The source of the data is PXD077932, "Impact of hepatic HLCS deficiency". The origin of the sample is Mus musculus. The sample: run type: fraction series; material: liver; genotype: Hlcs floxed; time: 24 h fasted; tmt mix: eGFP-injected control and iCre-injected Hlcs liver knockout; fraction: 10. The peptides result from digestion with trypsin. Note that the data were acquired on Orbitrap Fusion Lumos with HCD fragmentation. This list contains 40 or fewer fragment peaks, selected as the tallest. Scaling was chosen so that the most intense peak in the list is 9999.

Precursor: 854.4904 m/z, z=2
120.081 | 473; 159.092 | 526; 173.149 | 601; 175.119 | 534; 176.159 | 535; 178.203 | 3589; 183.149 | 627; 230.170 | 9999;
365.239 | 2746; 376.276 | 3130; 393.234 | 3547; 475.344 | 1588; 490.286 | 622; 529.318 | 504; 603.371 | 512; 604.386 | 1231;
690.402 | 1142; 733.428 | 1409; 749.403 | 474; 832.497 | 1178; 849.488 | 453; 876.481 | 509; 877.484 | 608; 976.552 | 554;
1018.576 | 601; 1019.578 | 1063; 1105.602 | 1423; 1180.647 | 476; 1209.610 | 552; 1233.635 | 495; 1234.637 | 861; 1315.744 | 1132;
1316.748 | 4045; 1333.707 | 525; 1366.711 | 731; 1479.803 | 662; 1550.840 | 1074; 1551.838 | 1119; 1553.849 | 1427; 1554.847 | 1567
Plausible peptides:
- (+229.16)-YPLSWVEEVK(+229.16), probability 0.99
Modifications: a TMT 6/10/11-plex tag on the N-terminus and a TMT 6/10/11-plex tag on K10
Theoretical neutral mass: 1706.9649 Da
Explained intensity: 58%
Source protein: Molybdenum cofactor sulfurase (Mocos, Q14CH1)
Residues: 211-220
Measured neutral mass: 1706.966 Da
Residues whose order the peaks leave open: none
Assignments: 159.092 immonium W, 230.170 tag ion, 365.239 a1, 376.276 y1, 393.234 b1, 475.344 y2, 490.286 b2, 603.371 b3, 604.386 y3, 690.402 b4, 733.428 y4, 832.497 y5, 876.481 b5, 1018.576 y6, 1105.602 y7, 1233.635 b8, 1315.744 y9